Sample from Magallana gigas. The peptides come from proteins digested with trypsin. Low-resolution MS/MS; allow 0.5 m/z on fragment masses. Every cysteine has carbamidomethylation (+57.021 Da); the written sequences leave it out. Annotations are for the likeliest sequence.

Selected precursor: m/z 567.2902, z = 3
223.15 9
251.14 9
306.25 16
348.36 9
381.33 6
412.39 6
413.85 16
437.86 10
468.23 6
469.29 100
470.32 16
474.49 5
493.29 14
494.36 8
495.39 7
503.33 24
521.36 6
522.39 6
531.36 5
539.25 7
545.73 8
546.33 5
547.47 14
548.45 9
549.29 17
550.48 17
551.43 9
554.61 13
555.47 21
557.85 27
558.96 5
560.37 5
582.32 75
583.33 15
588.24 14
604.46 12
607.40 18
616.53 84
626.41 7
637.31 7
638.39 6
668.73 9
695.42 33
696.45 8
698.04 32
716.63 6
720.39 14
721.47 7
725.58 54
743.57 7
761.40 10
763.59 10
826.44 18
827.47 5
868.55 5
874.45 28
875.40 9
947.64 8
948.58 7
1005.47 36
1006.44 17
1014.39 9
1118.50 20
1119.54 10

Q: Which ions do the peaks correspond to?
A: y2 +MR at 306.25, y3 +Y at 469.29, y4 +L at 582.32, y5 +L at 695.42, y5²⁺ at 348.36, y6 +M at 826.44, y6²⁺ at 413.85, y9²⁺ +PGL at 547.47, y10²⁺ +N at 604.46, y11²⁺ +E at 668.73, y12²⁺ +L at 725.58, b2 +SY at 251.14, b4 +LE at 493.29, b7 +NPG at 761.40, b7²⁺ at 381.33, b8 +L at 874.45, b8²⁺ at 437.86, b9 +M at 1005.47, b9²⁺ at 503.33, b10 +L at 1118.50, b11²⁺ +L at 616.53, b12²⁺ +Y at 698.04, b13²⁺ +M at 763.59, a2 at 223.15, b5 or b11-H2O²⁺ at 607.40, y4 13C at 583.33, y5 13C at 696.45, y6 13C at 827.47, b8 13C at 875.40, b9 13C at 1006.44, b10 13C at 1119.54

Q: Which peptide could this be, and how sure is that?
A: SYLENPGLMLLYMR [firm, 99%]

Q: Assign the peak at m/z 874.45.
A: m/z 874.45 represents b8, namely the first 8 residues (SYLENPGL), charge 1+.

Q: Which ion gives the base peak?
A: The peak at m/z 469.29 comes from y3, that is, the last 3 residues (YMR), charge 1+.